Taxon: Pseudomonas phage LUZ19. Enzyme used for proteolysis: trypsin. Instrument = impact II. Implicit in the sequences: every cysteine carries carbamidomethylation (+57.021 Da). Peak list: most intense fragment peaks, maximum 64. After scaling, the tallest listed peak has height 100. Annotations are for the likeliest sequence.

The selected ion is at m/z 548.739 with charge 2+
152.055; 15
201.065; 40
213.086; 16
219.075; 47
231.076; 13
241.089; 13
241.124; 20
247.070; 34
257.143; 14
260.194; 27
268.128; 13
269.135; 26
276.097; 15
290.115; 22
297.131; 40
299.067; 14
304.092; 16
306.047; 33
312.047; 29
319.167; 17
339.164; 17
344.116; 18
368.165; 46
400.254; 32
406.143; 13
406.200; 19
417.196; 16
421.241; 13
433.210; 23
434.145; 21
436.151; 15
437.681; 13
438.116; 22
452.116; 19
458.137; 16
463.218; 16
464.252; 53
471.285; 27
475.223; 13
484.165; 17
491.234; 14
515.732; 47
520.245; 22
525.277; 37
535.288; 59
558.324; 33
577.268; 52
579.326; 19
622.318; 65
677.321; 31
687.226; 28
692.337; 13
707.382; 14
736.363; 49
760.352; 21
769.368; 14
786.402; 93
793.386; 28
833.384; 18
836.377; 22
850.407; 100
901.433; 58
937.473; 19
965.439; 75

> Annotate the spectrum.
mz,ion
247.070,b2
260.194,y2
276.097,a3
304.092,b3
344.116,int. N(deam)GGN
400.254,y4-CH4SO
417.196,y9-NH3^2
458.137,b5-NH3
464.252,y4
535.288,y5
558.324,y6-CH4SO
622.318,y6
736.363,y7
786.402,y9-CH4SO
793.386,y8
833.384,y9-NH3
850.407,y9
901.433,y10-CH4SO
965.439,y10

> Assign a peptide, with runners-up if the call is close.
MN(deam)GGNSAGM(ox)LK, probability 99%

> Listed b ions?
b2 and b3.

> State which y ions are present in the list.
y2, y4, y5, y6, y7, y8, y9 and y10.

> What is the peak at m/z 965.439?
Assignment for m/z 965.439: y10, i.e. the last 10 residues (NGGNSAGMLK), charge 1+.

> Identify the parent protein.
Internal virion protein (gp36, A9J7C3), residues 729 to 739.